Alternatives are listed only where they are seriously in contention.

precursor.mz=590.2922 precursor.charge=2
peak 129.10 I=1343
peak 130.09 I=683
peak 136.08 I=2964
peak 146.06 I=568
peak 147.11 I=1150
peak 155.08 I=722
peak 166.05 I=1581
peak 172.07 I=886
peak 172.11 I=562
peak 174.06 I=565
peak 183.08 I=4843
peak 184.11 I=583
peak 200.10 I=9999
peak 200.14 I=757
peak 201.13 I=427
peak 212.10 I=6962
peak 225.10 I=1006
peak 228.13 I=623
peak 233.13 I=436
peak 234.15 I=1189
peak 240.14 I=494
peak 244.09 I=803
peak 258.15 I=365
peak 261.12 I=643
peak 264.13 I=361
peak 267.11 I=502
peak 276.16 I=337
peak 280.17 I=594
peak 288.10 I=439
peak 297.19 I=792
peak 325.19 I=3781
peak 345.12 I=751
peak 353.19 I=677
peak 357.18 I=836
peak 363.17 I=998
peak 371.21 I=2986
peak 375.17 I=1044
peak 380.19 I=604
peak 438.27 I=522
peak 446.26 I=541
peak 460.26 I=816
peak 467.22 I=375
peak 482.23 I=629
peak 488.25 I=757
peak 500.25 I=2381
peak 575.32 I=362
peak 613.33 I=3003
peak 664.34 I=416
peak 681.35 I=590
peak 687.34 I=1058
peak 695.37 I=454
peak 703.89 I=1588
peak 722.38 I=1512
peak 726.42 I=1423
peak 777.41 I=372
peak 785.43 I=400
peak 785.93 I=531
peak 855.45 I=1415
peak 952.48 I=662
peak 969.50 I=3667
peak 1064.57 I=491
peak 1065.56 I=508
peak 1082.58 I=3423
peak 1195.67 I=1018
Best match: (+42.01)-MNGIFEGIEK (0.90)
Modifications: acetylation on the N-terminus; Molecular formula: C52H82N12O17S; Precursor error: +4.8 ppm; Share of listed intensity explained: 10%; Cleavages seen: 7 of 9; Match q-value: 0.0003
Assignments: y6 = 722.38, y1-18 = 129.10, y1 = 147.11, b3 = 345.12, y1-17 = 130.09, a1 = 146.06, b1 = 174.06, y4 = 446.26, b2 = 288.10, y2-18 = 258.15, y2 = 276.16
Likely co-fragmented peptide: AQYPNILNEIIEHSK, charge 3, m/z 590.31; its peaks: b2 = 200.10, y2 = 234.15, b3 = 363.17, y3 = 371.21, y4 = 500.25, y5 = 613.33, b6 = 687.34, y6 = 726.42, y7 = 855.45, y8 = 969.50, y9 = 1082.58, y10 = 1195.67

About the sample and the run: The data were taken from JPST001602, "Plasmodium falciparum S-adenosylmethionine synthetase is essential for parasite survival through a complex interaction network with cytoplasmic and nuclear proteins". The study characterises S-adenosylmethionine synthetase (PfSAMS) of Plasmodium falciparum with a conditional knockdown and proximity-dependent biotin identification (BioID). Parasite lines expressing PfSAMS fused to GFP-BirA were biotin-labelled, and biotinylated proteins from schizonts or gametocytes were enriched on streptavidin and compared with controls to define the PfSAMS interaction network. Sample details: organism: Plasmodium falciparum; strain: NF54; extract: streptavidin pull-down of biotinylated proteins; method: nanoLC-MS/MS Orbitrap Exploris 480 DDA positive mode. Protein digestion was performed with trypsin. Which fragmentation method? HCD.